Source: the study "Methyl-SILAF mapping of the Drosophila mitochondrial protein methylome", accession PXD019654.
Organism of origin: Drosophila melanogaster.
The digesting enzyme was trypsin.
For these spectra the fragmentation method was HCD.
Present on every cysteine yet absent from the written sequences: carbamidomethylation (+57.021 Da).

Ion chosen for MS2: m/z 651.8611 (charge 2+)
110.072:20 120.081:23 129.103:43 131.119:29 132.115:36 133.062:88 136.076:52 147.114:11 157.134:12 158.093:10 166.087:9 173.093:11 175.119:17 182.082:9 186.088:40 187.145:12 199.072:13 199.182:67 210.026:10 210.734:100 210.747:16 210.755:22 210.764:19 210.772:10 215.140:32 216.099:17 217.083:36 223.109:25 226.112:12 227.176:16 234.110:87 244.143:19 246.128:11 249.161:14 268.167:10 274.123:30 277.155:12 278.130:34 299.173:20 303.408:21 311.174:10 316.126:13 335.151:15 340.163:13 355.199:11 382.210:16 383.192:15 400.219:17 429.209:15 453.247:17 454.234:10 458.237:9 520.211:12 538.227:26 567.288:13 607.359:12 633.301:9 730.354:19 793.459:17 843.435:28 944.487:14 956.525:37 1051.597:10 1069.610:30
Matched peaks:
133.062 y1
234.110 y2
227.176 b2
607.359 b5
793.459 b7
956.525 b8
1069.610 b9
216.099 y2-H2O
217.083 y2-NH3
1051.597 b9-H2O
199.182 a2
110.072 imm(H)
136.076 imm(Y)
Proposed peptide: LIKDHSVYLTN
Match probability: 0.99
Modifications: none
Chemical formula: C59H95N15O18
Calculated mass: 1301.6980 Da
Share of listed intensity explained: 33%
Bonds covered: 6 of 10
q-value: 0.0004
Measured neutral mass: 1301.708 Da
Peptide ends: one end was not made by the enzyme
Residues whose order the peaks leave open: K3-H5, S6-V7